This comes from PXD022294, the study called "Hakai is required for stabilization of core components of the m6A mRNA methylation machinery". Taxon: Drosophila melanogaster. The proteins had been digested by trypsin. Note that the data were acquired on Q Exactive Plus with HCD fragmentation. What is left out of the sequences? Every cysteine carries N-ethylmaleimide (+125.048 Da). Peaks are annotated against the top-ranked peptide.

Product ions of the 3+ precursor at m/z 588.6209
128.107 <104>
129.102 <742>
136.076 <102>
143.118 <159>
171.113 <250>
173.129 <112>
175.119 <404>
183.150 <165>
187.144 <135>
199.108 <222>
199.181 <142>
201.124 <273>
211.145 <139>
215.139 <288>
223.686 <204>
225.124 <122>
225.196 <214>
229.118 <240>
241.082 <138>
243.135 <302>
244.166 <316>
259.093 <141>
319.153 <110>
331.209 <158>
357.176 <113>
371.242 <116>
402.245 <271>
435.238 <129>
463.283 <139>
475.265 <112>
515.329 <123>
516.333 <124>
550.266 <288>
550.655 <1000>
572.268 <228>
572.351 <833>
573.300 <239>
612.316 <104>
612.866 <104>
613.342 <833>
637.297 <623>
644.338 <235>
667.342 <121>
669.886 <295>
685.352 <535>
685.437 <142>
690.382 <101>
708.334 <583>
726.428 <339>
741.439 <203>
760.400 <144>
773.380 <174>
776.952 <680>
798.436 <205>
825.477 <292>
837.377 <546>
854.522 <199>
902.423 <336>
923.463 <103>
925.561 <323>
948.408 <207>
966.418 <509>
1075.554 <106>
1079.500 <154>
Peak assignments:
175.119	y1 +R
435.238	y3 +M[+15.9949]L
550.266	y4 +D
637.297	y5 +S
319.153	y5²⁺
708.334	y6 +A
837.377	y7 +E
966.418	y8 +E
1079.500	y9 +L
229.118	b2 +VE
357.176	b4 +GA
572.268	b6 +SQ
685.352	b7 +L
798.436	b8 +L
371.242	y3-CH4SO
573.300	y5-CH4SO
644.338	y6-CH4SO
773.380	y7-CH4SO
902.423	y8-CH4SO
948.408	y8-H2O
667.342	b7-H2O
201.124	a2
Leading candidate: VEGASQLLEEASDM[+15.9949]LR
Reliability: almost certain
Modified residues: oxidation on M14 | Mass error: +0.1 ppm | Matched intensity: 37% | Bond coverage: 11 of 15 | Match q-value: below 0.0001 | Protein match: Vinculin (Vinc, O46037) | Residues the ladder does not order: V1-E2, G3-A4, S5-Q6, M14-L15
Likely also present: LPTLNWIALKPNQVR/3 at m/z 588.35, with b2 211.145, y3 402.245, y5 613.342, y6 741.439, y7 854.522, y8 925.561